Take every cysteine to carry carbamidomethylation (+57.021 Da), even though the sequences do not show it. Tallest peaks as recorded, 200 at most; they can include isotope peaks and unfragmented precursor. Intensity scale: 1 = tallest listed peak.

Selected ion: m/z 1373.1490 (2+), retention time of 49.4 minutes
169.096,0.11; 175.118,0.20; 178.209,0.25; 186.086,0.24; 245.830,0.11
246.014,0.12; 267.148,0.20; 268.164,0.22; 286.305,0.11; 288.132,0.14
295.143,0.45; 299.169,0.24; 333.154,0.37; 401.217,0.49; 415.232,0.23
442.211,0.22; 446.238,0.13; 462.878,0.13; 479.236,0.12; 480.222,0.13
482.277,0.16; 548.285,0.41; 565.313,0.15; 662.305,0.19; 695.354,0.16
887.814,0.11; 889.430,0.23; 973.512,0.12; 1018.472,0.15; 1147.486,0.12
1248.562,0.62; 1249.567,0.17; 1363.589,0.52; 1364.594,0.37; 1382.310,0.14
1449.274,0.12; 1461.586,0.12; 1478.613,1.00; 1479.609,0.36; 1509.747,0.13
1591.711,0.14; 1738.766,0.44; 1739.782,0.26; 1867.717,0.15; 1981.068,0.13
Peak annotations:
ion	m/z
int PA	169.096
y1	175.118
int GQ	186.086
int FF-CO	267.148
int PAV	268.164
int FF	295.143
b3	299.169
int GQF	333.154
int FPAV	415.232
int FFF	442.211
b4	446.238
int GQFF	480.222
y5	662.305
y7	889.430
y8	1018.472
y10	1248.562
y10 iso1	1249.567
y11	1363.589
y11 iso1	1364.594
y12-NH3	1461.586
y12	1478.613
y12 iso1	1479.609
y13	1591.711
y14	1738.766
y14 iso1	1739.782
Proposed peptide: IGQFFFPAVFIN(deam)DTEENIQETER - 0.99
Theoretical neutral mass: 2744.2970 Da
Precursor mass error: -4.9 ppm
Matched intensity: 69%
Source protein: beta-N-acetylhexosaminidase (Fjoh_2118, A5FI29)
Location: 12-34
Neutral mass: 2744.283 Da
Order not fixed by the main ion series: I1-Q3, F5-V9, T14-E15, N17-I18, Q19-E22

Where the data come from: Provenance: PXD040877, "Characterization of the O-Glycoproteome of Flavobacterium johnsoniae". The sample was taken from Flavobacterium johnsoniae UW101. Sample details: strain: UW101; material: soluble fraction; extract: SDS-PAGE gel bands, trypsin digest. Protein cleavage by trypsin. Instrument of acquisition: Orbitrap Fusion Lumos.